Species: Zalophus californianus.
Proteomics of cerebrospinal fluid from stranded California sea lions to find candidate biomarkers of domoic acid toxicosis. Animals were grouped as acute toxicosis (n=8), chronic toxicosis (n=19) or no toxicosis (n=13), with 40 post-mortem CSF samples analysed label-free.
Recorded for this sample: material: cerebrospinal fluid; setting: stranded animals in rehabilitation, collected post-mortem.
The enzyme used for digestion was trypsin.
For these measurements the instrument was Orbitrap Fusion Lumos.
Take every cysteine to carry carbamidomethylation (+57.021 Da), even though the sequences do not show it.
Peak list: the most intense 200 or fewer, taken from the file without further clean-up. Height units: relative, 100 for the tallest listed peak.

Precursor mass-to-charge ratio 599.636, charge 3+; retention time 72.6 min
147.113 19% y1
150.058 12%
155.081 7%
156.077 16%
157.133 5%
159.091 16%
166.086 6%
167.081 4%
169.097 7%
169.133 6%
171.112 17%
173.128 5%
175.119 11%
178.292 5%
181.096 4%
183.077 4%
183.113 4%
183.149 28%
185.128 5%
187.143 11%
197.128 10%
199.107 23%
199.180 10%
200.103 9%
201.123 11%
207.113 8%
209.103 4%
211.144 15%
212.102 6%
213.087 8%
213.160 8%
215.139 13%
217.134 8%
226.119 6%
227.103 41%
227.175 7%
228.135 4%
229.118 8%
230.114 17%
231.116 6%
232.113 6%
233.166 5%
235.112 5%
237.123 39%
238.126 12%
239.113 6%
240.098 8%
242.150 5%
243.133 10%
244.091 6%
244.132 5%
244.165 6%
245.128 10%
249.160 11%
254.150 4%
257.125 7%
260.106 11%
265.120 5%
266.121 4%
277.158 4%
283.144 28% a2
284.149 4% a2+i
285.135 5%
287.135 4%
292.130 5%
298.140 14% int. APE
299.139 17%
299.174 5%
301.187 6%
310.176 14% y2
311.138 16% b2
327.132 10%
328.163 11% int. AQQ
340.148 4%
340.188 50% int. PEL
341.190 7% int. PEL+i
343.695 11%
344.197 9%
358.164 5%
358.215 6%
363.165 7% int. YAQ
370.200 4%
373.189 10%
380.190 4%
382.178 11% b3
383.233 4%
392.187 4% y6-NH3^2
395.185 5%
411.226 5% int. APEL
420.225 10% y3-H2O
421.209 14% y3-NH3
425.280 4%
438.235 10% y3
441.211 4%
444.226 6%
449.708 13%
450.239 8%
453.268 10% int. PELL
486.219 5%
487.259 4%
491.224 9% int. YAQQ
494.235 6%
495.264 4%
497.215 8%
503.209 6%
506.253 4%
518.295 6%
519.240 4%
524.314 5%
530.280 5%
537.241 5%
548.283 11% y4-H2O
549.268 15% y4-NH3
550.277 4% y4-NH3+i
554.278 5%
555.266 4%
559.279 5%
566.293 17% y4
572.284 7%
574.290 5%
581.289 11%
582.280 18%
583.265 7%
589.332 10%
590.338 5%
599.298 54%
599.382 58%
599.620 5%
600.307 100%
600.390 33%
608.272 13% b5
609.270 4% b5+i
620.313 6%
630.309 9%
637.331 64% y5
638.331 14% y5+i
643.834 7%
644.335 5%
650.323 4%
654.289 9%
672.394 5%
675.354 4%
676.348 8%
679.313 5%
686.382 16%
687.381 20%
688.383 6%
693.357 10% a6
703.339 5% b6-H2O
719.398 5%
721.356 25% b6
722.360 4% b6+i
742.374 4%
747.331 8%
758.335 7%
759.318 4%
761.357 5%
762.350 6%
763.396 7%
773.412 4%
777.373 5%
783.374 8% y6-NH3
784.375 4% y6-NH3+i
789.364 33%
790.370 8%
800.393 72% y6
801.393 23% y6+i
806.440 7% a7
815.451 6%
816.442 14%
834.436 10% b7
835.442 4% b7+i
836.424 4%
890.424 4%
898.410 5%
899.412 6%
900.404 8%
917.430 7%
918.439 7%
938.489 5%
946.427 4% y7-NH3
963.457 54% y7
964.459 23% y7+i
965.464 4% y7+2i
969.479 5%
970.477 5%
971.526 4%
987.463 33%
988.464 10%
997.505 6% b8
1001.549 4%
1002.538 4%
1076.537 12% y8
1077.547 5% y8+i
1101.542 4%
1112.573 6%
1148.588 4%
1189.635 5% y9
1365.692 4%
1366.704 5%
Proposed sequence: FYAPELLYYAQQYK
Confidence: very strong, 99%
Molecular formula: C89H121N17O23
Calculated mass: 1795.8821 Da
Matched intensity: 31%